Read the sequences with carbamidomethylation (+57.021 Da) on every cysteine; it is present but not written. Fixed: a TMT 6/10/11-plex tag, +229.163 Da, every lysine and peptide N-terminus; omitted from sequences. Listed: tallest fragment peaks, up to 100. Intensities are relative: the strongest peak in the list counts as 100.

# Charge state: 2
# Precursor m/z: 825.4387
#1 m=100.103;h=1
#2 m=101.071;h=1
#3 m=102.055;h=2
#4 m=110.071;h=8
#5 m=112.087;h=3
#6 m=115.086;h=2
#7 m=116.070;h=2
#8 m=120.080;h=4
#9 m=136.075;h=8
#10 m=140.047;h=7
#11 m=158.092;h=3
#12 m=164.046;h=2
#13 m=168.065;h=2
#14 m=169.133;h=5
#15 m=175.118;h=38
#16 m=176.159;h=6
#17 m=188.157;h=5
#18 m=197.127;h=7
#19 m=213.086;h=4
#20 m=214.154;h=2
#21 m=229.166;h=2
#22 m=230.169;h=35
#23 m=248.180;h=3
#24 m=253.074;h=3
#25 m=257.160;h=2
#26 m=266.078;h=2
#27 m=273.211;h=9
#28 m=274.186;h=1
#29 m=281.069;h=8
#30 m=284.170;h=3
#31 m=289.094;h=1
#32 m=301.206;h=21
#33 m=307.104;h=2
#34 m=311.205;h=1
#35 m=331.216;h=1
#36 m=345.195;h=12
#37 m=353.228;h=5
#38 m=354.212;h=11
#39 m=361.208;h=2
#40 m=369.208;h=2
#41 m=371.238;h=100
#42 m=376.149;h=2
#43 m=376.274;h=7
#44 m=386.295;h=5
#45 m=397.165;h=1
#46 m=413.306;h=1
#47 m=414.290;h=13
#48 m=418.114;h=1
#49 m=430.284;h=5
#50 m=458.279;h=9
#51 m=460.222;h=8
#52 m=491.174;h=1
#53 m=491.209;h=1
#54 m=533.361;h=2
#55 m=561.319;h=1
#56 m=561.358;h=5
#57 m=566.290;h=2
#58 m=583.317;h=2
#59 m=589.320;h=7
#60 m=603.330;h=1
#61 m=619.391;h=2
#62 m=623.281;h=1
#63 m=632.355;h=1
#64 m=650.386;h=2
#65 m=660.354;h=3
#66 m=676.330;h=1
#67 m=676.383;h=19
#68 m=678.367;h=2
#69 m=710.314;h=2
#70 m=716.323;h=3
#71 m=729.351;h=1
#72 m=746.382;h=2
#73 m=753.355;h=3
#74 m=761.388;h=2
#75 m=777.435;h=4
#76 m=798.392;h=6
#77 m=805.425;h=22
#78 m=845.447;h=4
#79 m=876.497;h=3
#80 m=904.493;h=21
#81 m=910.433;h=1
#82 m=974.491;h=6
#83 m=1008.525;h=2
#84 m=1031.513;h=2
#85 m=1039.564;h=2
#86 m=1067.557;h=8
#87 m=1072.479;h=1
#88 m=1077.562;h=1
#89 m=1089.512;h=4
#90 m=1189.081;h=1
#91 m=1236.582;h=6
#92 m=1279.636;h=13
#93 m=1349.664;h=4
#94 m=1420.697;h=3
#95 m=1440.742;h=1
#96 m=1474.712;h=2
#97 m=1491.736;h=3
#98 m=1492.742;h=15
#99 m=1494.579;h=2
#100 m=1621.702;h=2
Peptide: AIFDEVYPDPVR (99%)
Mods: only the fixed ones
Formula: C74[13C]4H117N16[15N]O22
Precursor error: -2.1 ppm
Bonds covered: 10 of 11
Protein match: Alanine--tRNA ligase (NEMVEDRAFT_v1g189992, A7SHU9)
Observed mass: 1648.863 Da
Annotated peaks: 175.118 (y1) | 274.186 (y2) | 371.238 (y3) | 583.317 (y5) | 746.382 (y6) | 845.447 (y7) | 974.491 (y8) | 1089.512 (y9) | 1236.582 (y10) | 1349.664 (y11) | 301.206 (b1) | 414.290 (b2) | 561.358 (b3) | 676.383 (b4) | 805.425 (b5) | 904.493 (b6) | 1067.557 (b7) | 1279.636 (b9) | 158.092 (y1-NH3) | 257.160 (y2-NH3) | 353.228 (y3-H2O) | 354.212 (y3-NH3) | 566.290 (y5-NH3) | 729.351 (y6-NH3) | 273.211 (a1) | 386.295 (a2) | 533.361 (a3) | 777.435 (a5) | 876.497 (a6) | 1039.564 (a7) | 169.133 (PV-CO internal) | 197.127 (PV internal) | 213.086 (PD internal) | 376.149 (YPD internal) | 491.209 (FDEV internal) | 102.055 (imm(E)) | 112.087 (imm(R-NH3)) | 120.080 (imm(F)) | 136.075 (imm(Y)) | 230.169 (intact tag)

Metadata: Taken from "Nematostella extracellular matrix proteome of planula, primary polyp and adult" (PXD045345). The sample comes from Nematostella vectensis. Recorded for this sample: material: decellularized mesoglea (extracellular matrix). Proteolytic enzyme: trypsin. Instrument = Q Exactive.